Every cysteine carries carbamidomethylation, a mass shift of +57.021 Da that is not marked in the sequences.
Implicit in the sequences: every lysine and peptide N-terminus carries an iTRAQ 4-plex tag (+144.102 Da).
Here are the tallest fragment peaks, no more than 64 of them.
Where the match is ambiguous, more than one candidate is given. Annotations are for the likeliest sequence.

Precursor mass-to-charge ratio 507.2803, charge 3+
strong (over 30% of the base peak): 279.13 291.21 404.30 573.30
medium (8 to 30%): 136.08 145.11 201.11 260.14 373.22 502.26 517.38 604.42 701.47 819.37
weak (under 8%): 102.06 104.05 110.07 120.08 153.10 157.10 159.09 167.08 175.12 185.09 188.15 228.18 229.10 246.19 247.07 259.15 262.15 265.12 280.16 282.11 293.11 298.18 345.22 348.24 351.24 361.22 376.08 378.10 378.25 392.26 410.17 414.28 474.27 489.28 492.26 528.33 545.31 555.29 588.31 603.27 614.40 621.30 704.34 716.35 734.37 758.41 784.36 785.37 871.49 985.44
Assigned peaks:
102.06: imm E
104.05: imm M
145.11: tag ion
157.10: int PS-CO
167.08: int PS-H2O
185.09: int PS
247.07: int MD
260.14: b1
280.16: int PSI-H2O
291.21: y1
298.18: int PSI
345.22: a2
351.24: y5 2+
373.22: b2
404.30: y2
474.27: y7 2+
502.26: b3
517.38: y3
545.31: a4
555.29: b4-H2O
573.30: b4
604.42: y4
701.47: y5
704.34: b5
819.37: b6
985.44: b8-H2O
Putative peptide: DIEAMDPSILK (prob. 99%)
Elemental formula: C61[13C]6H114N14[15N]2O21S
Share of listed intensity explained: 55%
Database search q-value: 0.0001
Protein: Vesicle-fusing ATPase (Nsf, P46460)
Residues the ladder does not order: none

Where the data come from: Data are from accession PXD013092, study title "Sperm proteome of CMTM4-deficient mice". The sample material stems from Mus musculus. Conditions of this sample: material: sperm; itraq mix: Cmtm4 knockout and wild type. Digested with trypsin. Mass spectrometer used: Q Exactive.